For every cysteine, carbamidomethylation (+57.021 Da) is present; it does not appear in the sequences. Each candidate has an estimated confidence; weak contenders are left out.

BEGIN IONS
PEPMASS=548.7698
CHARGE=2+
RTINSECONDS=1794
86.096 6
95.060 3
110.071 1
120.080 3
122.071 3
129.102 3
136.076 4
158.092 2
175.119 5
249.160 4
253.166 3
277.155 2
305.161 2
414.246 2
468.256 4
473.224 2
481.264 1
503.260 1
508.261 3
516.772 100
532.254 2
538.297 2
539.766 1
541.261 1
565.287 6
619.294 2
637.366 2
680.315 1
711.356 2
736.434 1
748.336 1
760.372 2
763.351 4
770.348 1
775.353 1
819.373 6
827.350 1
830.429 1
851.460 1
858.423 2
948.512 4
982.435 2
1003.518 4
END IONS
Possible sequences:
  LRM(ox)DGWFR (prob. 0.99)
Modified residues: oxidation on M3 | Molecular formula: C49H73N15O12S | Calculated mass: 1095.5284 Da | Mass error: -3.0 ppm | Explained intensity: 72% | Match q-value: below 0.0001 | Observed mass: 1095.525 Da | Residues the ladder does not order: L1-R2
Fragment assignments:
parent-CH4SO++: 516.772
y4+: 565.287
imm. L/I: 86.096
y1+: 175.119
b4-CH4SO+: 468.256
y6-CH4SO+: 763.351
imm. F: 120.080
y3+: 508.261
b2-NH3+: 253.166
b4+: 532.254
y2-NH3+: 305.161
b7-CH4SO+: 858.423
b6-CH4SO+: 711.356
y1-NH3+: 158.092
y5+: 680.315
parent-H2O++: 539.766
b6+: 775.353
y6+: 827.350

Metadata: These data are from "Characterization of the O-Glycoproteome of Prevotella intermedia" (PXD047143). Organism of origin: Prevotella intermedia ATCC 25611 = DSM 20706. Sample conditions: strain: ATCC 25611. Cleaved with trypsin. Spectra from Orbitrap Fusion Lumos.